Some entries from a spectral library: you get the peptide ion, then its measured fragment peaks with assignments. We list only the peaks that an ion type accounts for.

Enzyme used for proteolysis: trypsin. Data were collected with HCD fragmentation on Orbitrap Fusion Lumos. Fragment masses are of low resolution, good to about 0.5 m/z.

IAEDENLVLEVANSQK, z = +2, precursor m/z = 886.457
157.11	110	a2+
185.21	216	b2+
314.17	63	b3+
362.24	168	y3+
411.24	52	b4-H2O+
429.31	94	b4+
445.21	91	y8++
459.30	70	y4-NH3+
476.35	234	y4+
530.34	87	a5+ or y5-NH3+
540.36	51	b5-H2O+
547.32	425	y5+
548.32	66	y5+ isotope
558.31	66	b5+
646.45	327	y6+
647.46	81	y6+ isotope
654.39	55	b6-H2O+
655.33	195	b6-NH3+
656.36	64	b6-NH3+ isotope
672.35	216	b6+
673.32	66	b6+ isotope
757.45	95	a7+ or y7-H2O+
768.41	85	b7-NH3+
775.49	454	y7+
776.48	108	y7+ isotope
785.46	155	b7+
867.46	55	b8-NH3+
871.56	79	y8-NH3+
888.54	999	y8+
889.52	312	y8+ isotope
970.62	61	y9-NH3+
987.62	788	y9+
988.58	299	y9+ isotope
1100.68	243	y10+
1101.70	104	y10+ isotope
1214.74	230	y11+
1215.71	129	y11+ isotope
1343.80	113	y12+
1458.85	151	y13+
1459.82	100	y13+ isotope
1587.88	95	y14+
1588.90	53	y14+ isotope
1658.84	51	y15+
Certainty: confident